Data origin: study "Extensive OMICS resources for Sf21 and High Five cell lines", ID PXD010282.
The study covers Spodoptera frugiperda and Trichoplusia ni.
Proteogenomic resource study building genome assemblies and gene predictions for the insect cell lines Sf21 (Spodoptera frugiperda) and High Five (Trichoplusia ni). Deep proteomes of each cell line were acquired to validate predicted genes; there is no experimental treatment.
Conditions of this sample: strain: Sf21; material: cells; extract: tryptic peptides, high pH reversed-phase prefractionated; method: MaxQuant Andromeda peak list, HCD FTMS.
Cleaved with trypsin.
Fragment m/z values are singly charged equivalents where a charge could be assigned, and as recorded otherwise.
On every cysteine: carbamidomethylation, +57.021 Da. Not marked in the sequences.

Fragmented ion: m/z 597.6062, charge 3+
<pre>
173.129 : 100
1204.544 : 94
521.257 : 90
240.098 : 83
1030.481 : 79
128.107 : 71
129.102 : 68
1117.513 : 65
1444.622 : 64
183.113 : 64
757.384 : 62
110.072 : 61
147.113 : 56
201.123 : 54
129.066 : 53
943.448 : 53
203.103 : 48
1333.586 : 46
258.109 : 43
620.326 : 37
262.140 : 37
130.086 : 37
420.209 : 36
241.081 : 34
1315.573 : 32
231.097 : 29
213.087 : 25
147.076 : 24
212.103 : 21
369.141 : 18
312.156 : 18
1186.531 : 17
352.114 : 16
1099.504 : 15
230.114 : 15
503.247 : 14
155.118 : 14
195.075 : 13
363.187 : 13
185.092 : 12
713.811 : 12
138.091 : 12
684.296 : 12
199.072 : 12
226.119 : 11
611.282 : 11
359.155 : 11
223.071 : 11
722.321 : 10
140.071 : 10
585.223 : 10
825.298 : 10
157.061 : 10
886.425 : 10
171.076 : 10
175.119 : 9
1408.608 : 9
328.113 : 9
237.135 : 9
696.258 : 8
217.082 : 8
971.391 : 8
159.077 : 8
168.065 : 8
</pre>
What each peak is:
147.113 → y1 +K
262.140 → y2 +D
363.187 → y3 +T
420.209 → y4 +G
521.257 → y5 +T
620.326 → y6 +V
757.384 → y7 +H
886.425 → y8 +E
943.448 → y9 +G
1030.481 → y10 +S
1117.513 → y11 +S
1204.544 → y12 +S
1333.586 → y13 +E
201.123 → b2 +VT
129.102 → y1-H2O
130.086 → y1-NH3
503.247 → y5-H2O
1099.504 → y11-H2O
1186.531 → y12-H2O
1315.573 → y13-H2O
1444.622 → y14-NH3
722.321 → y14-H2O^2
183.113 → b2-H2O
312.156 → b3-H2O
173.129 → a2
159.077 → int(TG)
199.072 → int(ES-H2O)
203.103 → int(TE-CO)
213.087 → int(TE-H2O)
217.082 → int(ES)
230.114 → int(EQ-CO)
231.097 → int(TE)
237.135 → int(HV)
240.098 → int(EQ-H2O)
258.109 → int(EQ)
359.155 → int(TEQ)
110.072 → imm H
Candidate peptides: {"VTEQESSSGEHVTGTDK": 0.99}
Elemental formula: C71H115N21O33 | Calculated monoisotopic mass: 1789.7966 Da | Backbone bonds with an ion: 14 of 16 | Precursor neutral mass: 1789.797 Da